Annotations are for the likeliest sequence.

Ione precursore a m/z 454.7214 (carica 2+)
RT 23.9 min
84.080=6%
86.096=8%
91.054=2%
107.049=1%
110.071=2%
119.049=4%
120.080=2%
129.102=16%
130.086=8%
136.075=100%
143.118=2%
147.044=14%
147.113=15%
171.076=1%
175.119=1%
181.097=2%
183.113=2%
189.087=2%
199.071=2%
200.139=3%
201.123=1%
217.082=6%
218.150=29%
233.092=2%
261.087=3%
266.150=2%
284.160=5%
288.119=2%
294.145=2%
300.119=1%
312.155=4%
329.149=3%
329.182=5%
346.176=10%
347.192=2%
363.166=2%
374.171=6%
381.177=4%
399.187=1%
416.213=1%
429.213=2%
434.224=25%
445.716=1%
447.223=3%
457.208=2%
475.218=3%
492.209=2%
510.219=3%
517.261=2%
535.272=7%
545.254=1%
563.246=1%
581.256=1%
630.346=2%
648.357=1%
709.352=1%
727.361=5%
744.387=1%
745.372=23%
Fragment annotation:
imm. Y 136.08
y2 218.15
y4 434.22
y7 745.37
y1-H2O 129.10
y1 147.11
a3 346.18
y1-NH3 130.09
imm. L/I 86.10
y5 535.27
imm. K-NH3 84.08
int(SE) 217.08
b3 374.17
y3-H2O 329.18
y7-H2O 727.36
int(N[Ammonia-loss]LT) 312.16
y2-H2O 200.14
a4 447.22
b2 261.09
b4 475.22
y3 347.19
int(SEA) 288.12
a2 233.09
b4-H2O 457.21
y6-H2O 630.35
int(N[Ammonia-loss]LT-H2O) 294.15
y5-H2O 517.26
int(TS) 189.09
int(SE-H2O) 199.07
y6 648.36
y4-H2O 416.21
y2-NH3 201.12
prec-H2O 2+ 445.72
int(N[Ammonia-loss]LTS) 399.19
int(TS-H2O) 171.08
Top candidate: YN[Ammonia-loss]LTSEAK (75%) / anything else (25%)
Neutral mass: 907.428 Da

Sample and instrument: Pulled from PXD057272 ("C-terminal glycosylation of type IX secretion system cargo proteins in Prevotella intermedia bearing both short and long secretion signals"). Derived from Prevotella intermedia ATCC 25611 = DSM 20706. Enzyme used for proteolysis: trypsin. Measured on Orbitrap Fusion Lumos.